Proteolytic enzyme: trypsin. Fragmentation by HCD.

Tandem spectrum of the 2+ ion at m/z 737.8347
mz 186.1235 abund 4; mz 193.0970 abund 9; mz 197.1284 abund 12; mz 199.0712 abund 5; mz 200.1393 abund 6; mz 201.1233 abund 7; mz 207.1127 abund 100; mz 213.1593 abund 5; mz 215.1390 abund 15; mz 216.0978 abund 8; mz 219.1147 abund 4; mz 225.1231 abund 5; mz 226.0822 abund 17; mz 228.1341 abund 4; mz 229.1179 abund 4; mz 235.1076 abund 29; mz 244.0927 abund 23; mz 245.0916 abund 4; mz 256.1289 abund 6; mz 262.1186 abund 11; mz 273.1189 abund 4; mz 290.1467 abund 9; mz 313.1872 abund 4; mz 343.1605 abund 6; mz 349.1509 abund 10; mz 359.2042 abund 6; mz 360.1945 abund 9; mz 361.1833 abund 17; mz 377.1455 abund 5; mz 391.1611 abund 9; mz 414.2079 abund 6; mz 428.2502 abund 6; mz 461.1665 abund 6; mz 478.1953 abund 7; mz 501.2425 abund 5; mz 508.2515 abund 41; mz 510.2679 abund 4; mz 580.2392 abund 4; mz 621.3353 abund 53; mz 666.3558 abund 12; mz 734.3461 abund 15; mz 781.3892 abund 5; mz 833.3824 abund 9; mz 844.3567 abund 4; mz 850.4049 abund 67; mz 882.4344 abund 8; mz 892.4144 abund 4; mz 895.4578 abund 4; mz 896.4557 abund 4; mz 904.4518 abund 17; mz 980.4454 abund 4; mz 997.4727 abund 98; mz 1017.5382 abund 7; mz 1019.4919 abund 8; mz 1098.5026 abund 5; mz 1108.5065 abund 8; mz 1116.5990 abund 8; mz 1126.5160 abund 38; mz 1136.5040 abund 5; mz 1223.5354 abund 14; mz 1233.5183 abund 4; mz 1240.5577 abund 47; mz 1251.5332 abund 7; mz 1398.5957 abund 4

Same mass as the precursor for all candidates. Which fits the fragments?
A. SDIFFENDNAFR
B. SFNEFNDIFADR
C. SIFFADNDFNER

B

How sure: 0.99
Interpreted peaks: a2 at 207.1127; y8 at 997.4727; y7 at 850.4049; y5 at 621.3353; y10 at 1240.5577; y4 at 508.2515; y9 at 1126.5160; b2 at 235.1076; int NE at 244.0927; int NE-18 at 226.0822; y3 at 361.1833; y10-17 at 1223.5354; int FN at 262.1186; b3 at 349.1509; y7-17 at 833.3824; int FNE at 391.1611; y2 at 290.1467; int NE-28 at 216.0978; y9-18 at 1108.5065; b4 at 478.1953; int DI-28 at 201.1233; b4-17 at 461.1665; int NDI at 343.1605; int FND at 377.1455; y2-17 at 273.1189; int DI at 229.1179; y8-17 at 980.4454; int FA at 219.1147
Probable second peptide in the scan: VLM[Oxidation]VLGIPYDSPR [z=2] - b2 at 213.1593; y3 at 359.2042; b3 at 360.1945; y6 at 734.3461; y8 at 904.4518; y9 at 1017.5382; y10 at 1116.5990